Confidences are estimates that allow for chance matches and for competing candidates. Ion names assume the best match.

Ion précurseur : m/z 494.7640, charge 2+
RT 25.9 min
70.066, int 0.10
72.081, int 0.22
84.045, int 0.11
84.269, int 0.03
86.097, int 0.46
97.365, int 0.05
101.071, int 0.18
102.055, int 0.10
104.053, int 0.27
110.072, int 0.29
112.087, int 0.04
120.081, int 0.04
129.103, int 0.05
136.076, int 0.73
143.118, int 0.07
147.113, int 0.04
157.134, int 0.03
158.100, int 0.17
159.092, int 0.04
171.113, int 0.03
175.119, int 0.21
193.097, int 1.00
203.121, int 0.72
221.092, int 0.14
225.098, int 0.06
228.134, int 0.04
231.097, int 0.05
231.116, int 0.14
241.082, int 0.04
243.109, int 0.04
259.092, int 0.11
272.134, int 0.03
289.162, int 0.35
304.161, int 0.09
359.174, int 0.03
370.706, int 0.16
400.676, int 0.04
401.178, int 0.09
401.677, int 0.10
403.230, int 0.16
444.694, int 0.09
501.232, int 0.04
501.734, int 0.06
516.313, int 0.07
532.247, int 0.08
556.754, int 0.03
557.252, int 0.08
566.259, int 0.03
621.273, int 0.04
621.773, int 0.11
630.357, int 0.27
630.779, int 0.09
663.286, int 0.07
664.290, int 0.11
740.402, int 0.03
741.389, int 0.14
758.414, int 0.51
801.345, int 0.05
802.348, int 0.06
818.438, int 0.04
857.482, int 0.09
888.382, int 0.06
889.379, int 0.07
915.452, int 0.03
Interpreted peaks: 175.119: y1, 304.161: y2, 403.230: y3, 516.313: y4, 630.357: y5, 758.414: y6, 857.482: y7, 231.116: b2, 359.174: b3, 740.402: y6-H2O, 741.389: y6-NH3, 370.706: y6-H2O++, 203.121: a2, 228.134: internal VQ, 243.109: internal QN, 72.081: Imm-V, 84.045: Imm-E-H2O, 86.097: Imm-L/I, 101.071: Imm-Q, 102.055: Imm-E, 104.053: Imm-M, 112.087: Imm-R-NH3
Peptide call: MVQNIVER
Confidence in the match: almost certain
Next best: n/a
Mods: none
Elemental formula: C41H73N13O13S
Error: -3.7 ppm
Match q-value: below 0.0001
From protein: Sigma54 specific transcriptional regulator, Fis family (Pden_0224, A1AYJ4)
Protein positions: 197-204
Species: Paracoccus denitrificans
Observed mass: 987.513 Da
Order taken from the database: none

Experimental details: The sample analysed here came from Paracoccus denitrificans SD1. The sample: material: cells. Proteins were cut into peptides with trypsin. Precursors were fragmented using HCD; instrument: Orbitrap Exploris 480.